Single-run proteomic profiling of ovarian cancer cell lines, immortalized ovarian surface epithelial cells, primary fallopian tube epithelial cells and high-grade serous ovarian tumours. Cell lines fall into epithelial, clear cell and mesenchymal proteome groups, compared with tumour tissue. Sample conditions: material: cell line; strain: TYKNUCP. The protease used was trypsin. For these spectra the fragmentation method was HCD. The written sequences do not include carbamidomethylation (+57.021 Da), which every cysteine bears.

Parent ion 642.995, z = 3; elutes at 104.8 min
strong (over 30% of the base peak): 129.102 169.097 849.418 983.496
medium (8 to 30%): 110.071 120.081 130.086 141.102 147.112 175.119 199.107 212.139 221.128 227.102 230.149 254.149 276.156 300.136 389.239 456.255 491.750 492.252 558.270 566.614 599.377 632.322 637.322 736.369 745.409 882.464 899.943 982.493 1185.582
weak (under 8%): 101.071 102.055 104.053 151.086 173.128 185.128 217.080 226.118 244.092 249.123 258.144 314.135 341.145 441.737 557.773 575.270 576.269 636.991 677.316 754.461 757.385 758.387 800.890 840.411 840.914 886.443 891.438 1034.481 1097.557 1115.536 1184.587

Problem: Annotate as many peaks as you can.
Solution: 147.112 y_1 +K, 276.156 y_2 +E, 389.239 y_3 +L, 632.322 y_5 +NE, 745.409 y_6 +L, 882.464 y_7 +H, 441.737 y_7²⁺, 1097.557 y_9 +SQ, 1184.587 y_10 +S, 736.369 y_13²⁺ +SSL, 800.890 y_14²⁺ +E, 849.418 y_15²⁺ +P, 566.614 y_15³⁺, 899.943 y_16²⁺ +T, 230.149 b_2 +KT, 129.102 y_1-H2O, 130.086 y_1-NH3, 258.144 y_2-H2O, 840.411 y_15-H2O²⁺, 840.914 y_15-NH3²⁺, 891.438 y_16-NH3²⁺, 212.139 b_2-H2O, 636.991 p-H2O³⁺, 637.322 p-NH3³⁺, 314.135 internal PES, 101.071 immonium Q, 102.055 immonium E, 110.071 immonium H, 1185.582 y_10 iso1

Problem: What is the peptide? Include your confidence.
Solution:
* KTPESSLSSQHLNELEK (0.99)